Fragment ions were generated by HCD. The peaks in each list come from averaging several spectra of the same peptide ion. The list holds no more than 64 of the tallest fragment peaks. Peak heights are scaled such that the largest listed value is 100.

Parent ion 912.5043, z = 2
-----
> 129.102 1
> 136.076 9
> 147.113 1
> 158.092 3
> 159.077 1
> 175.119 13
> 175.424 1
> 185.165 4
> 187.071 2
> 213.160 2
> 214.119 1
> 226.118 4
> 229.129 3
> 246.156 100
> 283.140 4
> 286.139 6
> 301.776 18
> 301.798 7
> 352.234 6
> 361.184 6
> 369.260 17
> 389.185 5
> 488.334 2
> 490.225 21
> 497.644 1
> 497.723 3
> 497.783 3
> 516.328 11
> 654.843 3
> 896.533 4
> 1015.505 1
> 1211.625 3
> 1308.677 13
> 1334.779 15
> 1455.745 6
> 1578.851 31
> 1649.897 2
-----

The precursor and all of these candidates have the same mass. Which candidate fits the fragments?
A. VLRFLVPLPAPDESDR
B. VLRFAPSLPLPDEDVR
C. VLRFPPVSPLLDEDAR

C, which is VLRFPPVSPLLDEDAR.

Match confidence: high, 99%
What each peak is: [(158.092, "y1-17"), (159.077, "int. DA-28"), (175.119, "y1"), (185.165, "a2"), (187.071, "int. DA"), (213.160, "b2"), (229.129, "y2-17"), (246.156, "y2"), (352.234, "b3-17"), (361.184, "y3"), (369.260, "b3"), (488.334, "a4"), (490.225, "y4"), (516.328, "b4"), (654.843, "y12^2+"), (896.533, "b8"), (1015.505, "y9"), (1211.625, "y11"), (1308.677, "y12"), (1334.779, "b12"), (1455.745, "y13"), (1578.851, "b14"), (1649.897, "b15")]